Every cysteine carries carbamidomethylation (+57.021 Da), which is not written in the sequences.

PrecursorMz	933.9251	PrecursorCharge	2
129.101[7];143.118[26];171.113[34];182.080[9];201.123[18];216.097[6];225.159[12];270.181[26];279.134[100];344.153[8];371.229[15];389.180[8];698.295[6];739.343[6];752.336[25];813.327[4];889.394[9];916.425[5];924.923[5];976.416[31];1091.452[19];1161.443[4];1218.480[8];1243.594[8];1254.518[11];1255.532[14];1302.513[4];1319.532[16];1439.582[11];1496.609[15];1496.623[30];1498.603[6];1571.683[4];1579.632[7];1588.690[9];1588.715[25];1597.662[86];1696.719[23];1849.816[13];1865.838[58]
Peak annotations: 182.080 = y1 +Y, 279.134 = y2 +P, 752.336 = y6, 889.394 = y7 +H, 976.416 = y8 +S, 1091.452 = y9 +D, 1254.518 = y10 +Y, 1439.582 = y12 +GQ, 1496.623 = y13 +G, 1597.662 = y14 +T, 1696.719 = y15 +V, 171.113 = b2 +GL, 270.181 = b3 +V, 371.229 = b4 +T, 1243.594 = b12, 1588.715 = b15 +GCQ, 389.180 = y3-H2O, 1579.632 = y14-H2O, 1571.683 = b15-NH3, 143.118 = a2, 924.923 = prec-H2O^2+, 201.123 = internal VT, 216.097 = internal TGG, 344.153 = internal TGGQ
Possible peptides: {"GLVTGGQYDSHKGCQPY": "confident, 99%"}
Formula: C80H119N23O27S
Mass error: -0.5 ppm
Bond coverage: 12 of 16
Protein match: Peptidase C1A papain C-terminal domain-containing protein (NEMVEDRAFT_v1g191860, A7SNX0)
Position in protein: 89-105

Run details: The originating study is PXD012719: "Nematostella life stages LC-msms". Species of origin: Nematostella vectensis. The digesting enzyme was trypsin. For these measurements the instrument was Q Exactive. These are deconvoluted peaks, so an ion of higher charge, the precursor included, can appear at its 1+ m/z.